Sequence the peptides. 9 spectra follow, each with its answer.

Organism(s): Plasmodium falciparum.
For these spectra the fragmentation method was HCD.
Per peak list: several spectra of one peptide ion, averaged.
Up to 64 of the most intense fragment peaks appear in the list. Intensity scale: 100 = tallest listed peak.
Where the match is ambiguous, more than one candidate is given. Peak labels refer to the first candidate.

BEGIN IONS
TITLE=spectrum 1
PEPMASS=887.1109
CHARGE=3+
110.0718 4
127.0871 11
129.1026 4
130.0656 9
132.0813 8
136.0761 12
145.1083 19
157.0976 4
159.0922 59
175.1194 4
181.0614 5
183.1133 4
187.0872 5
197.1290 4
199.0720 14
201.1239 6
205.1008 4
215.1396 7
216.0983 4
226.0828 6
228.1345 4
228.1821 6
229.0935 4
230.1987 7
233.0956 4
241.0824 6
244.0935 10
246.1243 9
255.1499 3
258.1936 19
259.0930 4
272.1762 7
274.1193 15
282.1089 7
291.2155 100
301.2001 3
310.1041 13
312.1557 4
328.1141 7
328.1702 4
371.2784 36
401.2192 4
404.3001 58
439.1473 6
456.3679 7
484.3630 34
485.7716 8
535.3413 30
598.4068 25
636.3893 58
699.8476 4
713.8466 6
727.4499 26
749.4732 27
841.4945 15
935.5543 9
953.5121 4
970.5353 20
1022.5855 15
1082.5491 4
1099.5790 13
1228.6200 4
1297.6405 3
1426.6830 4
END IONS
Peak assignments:
145.1083	intact tag
159.0922	immonium W
183.1133	internal LS-H2O
197.1290	internal LT-H2O
201.1239	internal LS
205.1008	internal TM-CO
215.1396	internal LT
216.0983	internal NE-CO
226.0828	internal NE-H2O
228.1345	internal LN
230.1987	a1
233.0956	internal TM
241.0824	internal EE-H2O
244.0935	internal NE
246.1243	internal SW-CO
258.1936	b1
259.0930	internal EE
274.1193	internal SW
291.2155	y1
371.2784	b2
401.2192	internal WLT
404.3001	y2
456.3679	a3
484.3630	b3
535.3413	y3
598.4068	b4
636.3893	y4
727.4499	b5
749.4732	y5
841.4945	b6
935.5543	y6
953.5121	b7-NH3
970.5353	b7
1022.5855	y7
1082.5491	b8-NH3
1099.5790	b8
1228.6200	b9
1297.6405	b10-H3PO4
1426.6830	b11-H3PO4
Likeliest peptide: [+144.1021]-IILNENEEES[+79.9663]ELSWLTMLK[+144.1021] (confident, 99%)
PTMs: an iTRAQ 4-plex tag on the N-terminus, phosphorylation on S10 and an iTRAQ 4-plex tag on K19

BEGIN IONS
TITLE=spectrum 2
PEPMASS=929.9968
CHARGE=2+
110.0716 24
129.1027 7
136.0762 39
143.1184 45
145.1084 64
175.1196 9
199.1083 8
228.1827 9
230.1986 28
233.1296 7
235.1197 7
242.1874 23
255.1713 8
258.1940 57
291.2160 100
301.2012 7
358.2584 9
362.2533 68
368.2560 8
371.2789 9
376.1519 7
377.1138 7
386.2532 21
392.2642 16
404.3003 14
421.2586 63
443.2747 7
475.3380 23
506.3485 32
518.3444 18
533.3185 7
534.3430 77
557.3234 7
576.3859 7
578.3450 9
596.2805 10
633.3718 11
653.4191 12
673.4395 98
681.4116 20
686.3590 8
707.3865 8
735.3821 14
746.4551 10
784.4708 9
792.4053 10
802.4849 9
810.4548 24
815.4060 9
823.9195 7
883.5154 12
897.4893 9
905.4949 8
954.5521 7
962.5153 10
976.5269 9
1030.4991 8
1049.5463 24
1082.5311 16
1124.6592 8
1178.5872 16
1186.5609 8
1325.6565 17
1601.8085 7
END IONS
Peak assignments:
136.0762	immonium Y
145.1084	intact tag
199.1083	internal PT
230.1986	a1
258.1940	b1
291.2160	y1
362.2533	y2
377.1138	internal ESC[+57.0215]
421.2586	b2
475.3380	y3
506.3485	a3
534.3430	b3
576.3859	y4
653.4191	a4
673.4395	y5
681.4116	b4
784.4708	y6-H2O
792.4053	y12-H2O^2
802.4849	y6
810.4548	b5
897.4893	b6
962.5153	y7
1049.5463	y8
1178.5872	y9
1186.5609	b8
1325.6565	y10
1601.8085	y12
Likeliest peptide: [+144.1021]-LYLFESC[+57.0215]EPTIAK[+144.1021] (confident, 99%)
PTMs: an iTRAQ 4-plex tag on the N-terminus, carbamidomethylation on C7 and an iTRAQ 4-plex tag on K13

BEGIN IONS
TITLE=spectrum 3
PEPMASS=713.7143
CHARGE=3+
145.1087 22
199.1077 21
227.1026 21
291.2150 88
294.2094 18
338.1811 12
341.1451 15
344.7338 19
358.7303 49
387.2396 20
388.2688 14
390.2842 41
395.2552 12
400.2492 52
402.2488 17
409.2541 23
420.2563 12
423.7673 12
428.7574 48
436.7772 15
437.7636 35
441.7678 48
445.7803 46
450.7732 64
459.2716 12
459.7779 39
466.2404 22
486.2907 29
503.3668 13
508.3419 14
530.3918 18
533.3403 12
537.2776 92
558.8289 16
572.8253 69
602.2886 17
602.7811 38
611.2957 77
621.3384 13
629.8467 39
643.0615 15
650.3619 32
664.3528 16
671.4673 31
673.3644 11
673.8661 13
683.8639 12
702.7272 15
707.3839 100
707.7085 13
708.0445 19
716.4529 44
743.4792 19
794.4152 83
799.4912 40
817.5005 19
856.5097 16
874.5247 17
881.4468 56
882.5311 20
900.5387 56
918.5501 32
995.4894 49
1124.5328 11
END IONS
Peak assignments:
145.1087	intact tag
199.1077	internal TP
227.1026	internal PE
294.2094	b3^2
338.1811	y2
341.1451	internal PEN
358.7303	b4^2
400.2492	b5-H2O^2
409.2541	b5^2
450.7732	b6-H2O^2
459.2716	internal K[+144.1021]GE
459.7779	b6^2
466.2404	y3
530.3918	b2
537.2776	y4
572.8253	b8^2
602.2886	y11-H2O^2
602.7811	y11-NH3^2
611.2957	y11^2
621.3384	b9-NH3^2
629.8467	b9^2
650.3619	y5
664.3528	b10-H2O^2
673.3644	b10^2
673.8661	b10^2 M+1
707.3839	y6
707.7085	precursor-H2O^3
708.0445	precursor-NH3^3
716.4529	b4
794.4152	y7
799.4912	b5-H2O
817.5005	b5
881.4468	y8
900.5387	b6-H2O
918.5501	b6
995.4894	y9
1124.5328	y10
Likeliest peptide: [+144.1021]-IK[+144.1021]GETTPENSSGLAQYR (confident, 99%)
PTMs: an iTRAQ 4-plex tag on the N-terminus and an iTRAQ 4-plex tag on K2

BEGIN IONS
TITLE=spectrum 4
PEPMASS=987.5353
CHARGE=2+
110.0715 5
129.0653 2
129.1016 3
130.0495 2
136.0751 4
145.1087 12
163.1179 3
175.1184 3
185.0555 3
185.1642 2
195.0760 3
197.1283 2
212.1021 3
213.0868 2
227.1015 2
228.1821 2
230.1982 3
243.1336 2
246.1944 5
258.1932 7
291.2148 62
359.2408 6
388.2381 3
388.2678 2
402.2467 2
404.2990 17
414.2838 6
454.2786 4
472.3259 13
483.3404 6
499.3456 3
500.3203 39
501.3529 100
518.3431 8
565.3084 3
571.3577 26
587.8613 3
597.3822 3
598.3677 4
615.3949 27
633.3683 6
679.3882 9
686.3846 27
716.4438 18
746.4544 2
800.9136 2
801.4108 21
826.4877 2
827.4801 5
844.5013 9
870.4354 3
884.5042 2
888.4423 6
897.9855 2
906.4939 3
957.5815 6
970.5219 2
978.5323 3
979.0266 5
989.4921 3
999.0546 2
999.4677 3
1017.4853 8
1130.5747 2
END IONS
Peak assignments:
145.1087	intact tag
212.1021	internal NP
230.1982	a1
243.1336	internal EI
258.1932	b1
291.2148	y1
359.2408	a2
404.2990	y2
472.3259	a3
483.3404	y3-H2O
500.3203	b3
501.3529	y3
571.3577	b4
597.3822	y4-H2O
598.3677	y4-NH3
615.3949	y4
686.3846	b5
716.4438	y5
801.4108	b6
826.4877	y6-H2O
827.4801	y6-NH3
844.5013	y6
870.4354	b7-H2O
888.4423	b7
957.5815	y7
978.5323	precursor-H2O^2
979.0266	precursor-NH3^2
989.4921	a8
999.4677	b8-H2O
1017.4853	b8
1130.5747	b9
Likeliest peptide: [+144.1021]-LEIADDSELQTNPLK[+144.1021] (confident, 99%)
PTMs: an iTRAQ 4-plex tag on the N-terminus and an iTRAQ 4-plex tag on K15

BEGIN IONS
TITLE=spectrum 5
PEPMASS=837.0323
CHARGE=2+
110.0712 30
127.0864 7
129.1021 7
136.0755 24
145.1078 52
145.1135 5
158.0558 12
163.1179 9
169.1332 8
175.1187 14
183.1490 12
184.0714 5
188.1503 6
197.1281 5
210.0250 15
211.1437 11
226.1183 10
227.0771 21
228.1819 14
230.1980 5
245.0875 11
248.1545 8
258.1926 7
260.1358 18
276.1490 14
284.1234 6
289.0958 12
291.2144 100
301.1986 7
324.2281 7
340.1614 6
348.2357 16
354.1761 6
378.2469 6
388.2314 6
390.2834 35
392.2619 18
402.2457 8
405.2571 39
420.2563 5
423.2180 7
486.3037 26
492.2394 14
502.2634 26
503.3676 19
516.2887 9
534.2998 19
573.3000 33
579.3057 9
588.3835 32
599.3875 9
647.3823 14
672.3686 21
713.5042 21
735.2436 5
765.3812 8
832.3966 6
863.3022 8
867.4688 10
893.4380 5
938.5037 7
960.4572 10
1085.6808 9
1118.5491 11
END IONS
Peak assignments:
145.1078	intact tag
230.1980	a1
258.1926	b1
291.2144	y1
392.2619	y2
486.3037	b3
588.3835	y4
599.3875	b4
1085.6808	b7
Likeliest peptide: [+144.1021]-LLDIVK[+144.1021]DPVTK[+144.1021] (confident, 99%)
PTMs: an iTRAQ 4-plex tag on the N-terminus, an iTRAQ 4-plex tag on K6 and an iTRAQ 4-plex tag on K11

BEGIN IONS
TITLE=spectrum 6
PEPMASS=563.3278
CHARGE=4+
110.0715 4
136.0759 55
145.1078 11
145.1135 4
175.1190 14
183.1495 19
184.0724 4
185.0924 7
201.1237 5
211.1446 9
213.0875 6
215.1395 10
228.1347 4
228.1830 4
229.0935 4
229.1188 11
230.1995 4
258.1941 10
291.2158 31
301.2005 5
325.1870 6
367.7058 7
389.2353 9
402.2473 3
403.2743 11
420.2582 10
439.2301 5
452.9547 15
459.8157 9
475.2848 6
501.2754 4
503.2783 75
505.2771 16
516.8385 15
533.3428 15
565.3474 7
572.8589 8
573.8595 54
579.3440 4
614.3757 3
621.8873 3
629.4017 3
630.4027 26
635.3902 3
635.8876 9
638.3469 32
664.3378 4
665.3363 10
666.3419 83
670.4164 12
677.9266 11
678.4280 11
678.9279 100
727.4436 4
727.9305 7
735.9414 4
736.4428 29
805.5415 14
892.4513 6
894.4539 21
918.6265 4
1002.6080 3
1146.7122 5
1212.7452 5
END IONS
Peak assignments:
136.0759	immonium Y
145.1078	intact tag
183.1495	internal PL-CO
185.0924	internal DP-CO
201.1237	internal ID-CO
211.1446	internal PL
213.0875	internal DP
228.1347	internal LN
229.0935	internal NN
229.1188	internal ID
230.1995	a1
258.1941	b1
291.2158	y1
325.1870	internal PLN
389.2353	b2
402.2473	y2-H2O
403.2743	y4^2
420.2582	y2
439.2301	internal PLNN
452.9547	y9^3
459.8157	y5^2
475.2848	a3
503.2783	b3
516.8385	y6^2
533.3428	y3
565.3474	y7-NH3^2
573.8595	y7^2
614.3757	internal NNIK[+144.1021]
621.8873	y8-NH3^2
630.4027	y8^2
638.3469	a4
666.3419	b4
670.4164	y9-NH3^2
678.9279	y9^2
727.4436	y10-H2O^2
727.9305	y10-NH3^2
736.4428	y10^2
805.5415	y4
894.4539	b6
918.6265	y5
1146.7122	y7
Likeliest peptide: [+144.1021]-LMNYIDPLNNIK[+144.1021]LEK[+144.1021] (confident, 99%)
PTMs: an iTRAQ 4-plex tag on the N-terminus, an iTRAQ 4-plex tag on K12 and an iTRAQ 4-plex tag on K15

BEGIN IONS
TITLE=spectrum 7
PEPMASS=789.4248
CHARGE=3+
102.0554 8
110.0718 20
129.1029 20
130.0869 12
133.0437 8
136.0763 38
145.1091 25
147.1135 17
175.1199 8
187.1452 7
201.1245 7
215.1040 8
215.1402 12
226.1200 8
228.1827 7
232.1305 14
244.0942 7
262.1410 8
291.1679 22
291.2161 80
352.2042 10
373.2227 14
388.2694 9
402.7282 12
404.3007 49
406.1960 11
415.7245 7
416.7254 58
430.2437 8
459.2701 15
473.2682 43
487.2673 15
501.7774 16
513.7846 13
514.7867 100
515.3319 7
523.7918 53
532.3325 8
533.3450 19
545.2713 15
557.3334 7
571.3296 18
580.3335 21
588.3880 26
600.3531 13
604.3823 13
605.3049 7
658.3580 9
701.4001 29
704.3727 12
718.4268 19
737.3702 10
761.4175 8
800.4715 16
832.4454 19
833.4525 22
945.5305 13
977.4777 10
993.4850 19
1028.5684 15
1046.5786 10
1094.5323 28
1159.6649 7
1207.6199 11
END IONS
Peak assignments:
102.0554	immonium E
133.0437	immonium C(cam)
145.1091	intact tag
187.1452	internal LT-CO
215.1402	internal LT
244.0942	internal NE
291.2161	y1
352.2042	b4^2
404.3007	y2
416.7254	b5^2
473.2682	b6^2
514.7867	b7-H2O^2
515.3319	y3-H2O
523.7918	b7^2
532.3325	b2
533.3450	y3
580.3335	b8^2
604.3823	y4
701.4001	y5-NH3
718.4268	y5
832.4454	b5
833.4525	y6
945.5305	b6
993.4850	y7
1028.5684	b7-H2O
1046.5786	b7
1094.5323	y8
1159.6649	b8
1207.6199	y9
Likeliest peptide: [+144.1021]-K[+144.1021]DGNELTLLTC[+57.0215]DNAEIK[+144.1021] (confident, 99%)
PTMs: an iTRAQ 4-plex tag on the N-terminus, an iTRAQ 4-plex tag on K1, carbamidomethylation on C11 and an iTRAQ 4-plex tag on K17

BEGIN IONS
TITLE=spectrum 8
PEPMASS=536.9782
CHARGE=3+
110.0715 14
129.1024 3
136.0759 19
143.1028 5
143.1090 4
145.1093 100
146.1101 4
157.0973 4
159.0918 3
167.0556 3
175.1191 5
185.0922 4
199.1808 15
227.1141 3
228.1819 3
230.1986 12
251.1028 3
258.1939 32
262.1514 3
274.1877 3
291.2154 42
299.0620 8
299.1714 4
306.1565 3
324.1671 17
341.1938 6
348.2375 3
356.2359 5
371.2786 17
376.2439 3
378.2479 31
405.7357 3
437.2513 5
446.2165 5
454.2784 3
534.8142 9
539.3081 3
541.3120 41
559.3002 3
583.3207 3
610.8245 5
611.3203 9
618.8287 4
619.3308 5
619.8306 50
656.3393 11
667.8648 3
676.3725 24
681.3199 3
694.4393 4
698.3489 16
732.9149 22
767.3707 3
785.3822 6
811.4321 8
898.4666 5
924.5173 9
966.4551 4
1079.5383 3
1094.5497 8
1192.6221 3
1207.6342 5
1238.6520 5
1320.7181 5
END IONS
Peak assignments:
136.0759	immonium Y
145.1093	intact tag
146.1101	y1^2
157.0973	internal PS-CO
185.0922	internal PS
230.1986	a1
251.1028	internal YS
258.1939	b1
262.1514	y3-H2O^2
274.1877	y1-NH3
291.2154	y1
341.1938	internal PSR
356.2359	b5^2
371.2786	b2
378.2479	y2
454.2784	internal IPSR
534.8142	b8^2
541.3120	y3
583.3207	internal PSRLE
610.8245	y9-H2O^2
611.3203	y9-NH3^2
619.8306	y9^2
656.3393	y4
667.8648	y10-NH3^2
676.3725	y10^2
694.4393	b5-NH3
698.3489	internal PSRLED
767.3707	y5-H2O
785.3822	y5
898.4666	y6
1238.6520	y9
Likeliest peptide: [+144.1021]-IIPSRLEDYSK[+144.1021] (confident, 99%)
PTMs: an iTRAQ 4-plex tag on the N-terminus and an iTRAQ 4-plex tag on K11

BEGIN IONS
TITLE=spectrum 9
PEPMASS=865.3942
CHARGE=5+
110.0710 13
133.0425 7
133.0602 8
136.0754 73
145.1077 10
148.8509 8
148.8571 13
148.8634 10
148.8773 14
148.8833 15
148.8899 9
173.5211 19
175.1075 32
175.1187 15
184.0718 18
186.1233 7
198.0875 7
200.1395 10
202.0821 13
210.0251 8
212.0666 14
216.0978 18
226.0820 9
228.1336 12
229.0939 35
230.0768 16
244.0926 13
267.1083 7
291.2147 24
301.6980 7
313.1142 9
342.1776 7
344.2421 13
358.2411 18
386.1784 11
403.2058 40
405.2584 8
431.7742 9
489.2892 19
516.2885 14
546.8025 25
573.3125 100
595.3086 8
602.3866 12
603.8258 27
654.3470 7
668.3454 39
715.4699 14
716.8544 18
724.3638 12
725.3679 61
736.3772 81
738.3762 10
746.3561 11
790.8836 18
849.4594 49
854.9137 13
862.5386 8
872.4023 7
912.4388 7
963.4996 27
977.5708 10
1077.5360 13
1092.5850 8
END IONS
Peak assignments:
133.0425	immonium C(cam)
136.0754	immonium Y
145.1077	intact tag
175.1187	y1
184.0718	internal NS-H2O
198.0875	internal NT-H2O
200.1395	internal NI-CO
202.0821	internal NS
216.0978	internal NT
226.0820	internal NE-H2O
228.1336	internal NI
229.0939	internal NN
230.0768	internal DN
244.0926	internal NE
301.6980	b3^2
342.1776	internal NNL
358.2411	b4^2
386.1784	y3-NH3
403.2058	y3
431.7742	b5^2
489.2892	b6^2
516.2885	y4
546.8025	b7^2
573.3125	y5
595.3086	b8-NH3^2
602.3866	b3
603.8258	b8^2
668.3454	b9^2
715.4699	b4
716.8544	b10-NH3^2
725.3679	b10^2
736.3772	y6
790.8836	b11^2
849.4594	y7
854.9137	b12^2
862.5386	b5
963.4996	y8
977.5708	b6
1077.5360	y9
1092.5850	b7
Likeliest peptide: [+144.1021]-K[+144.1021]ANIFDDNENMQNTNNYIDNNSNNC[+57.0215]NNLYGINNR (confident, 99%)
PTMs: an iTRAQ 4-plex tag on the N-terminus, an iTRAQ 4-plex tag on K1 and carbamidomethylation on C25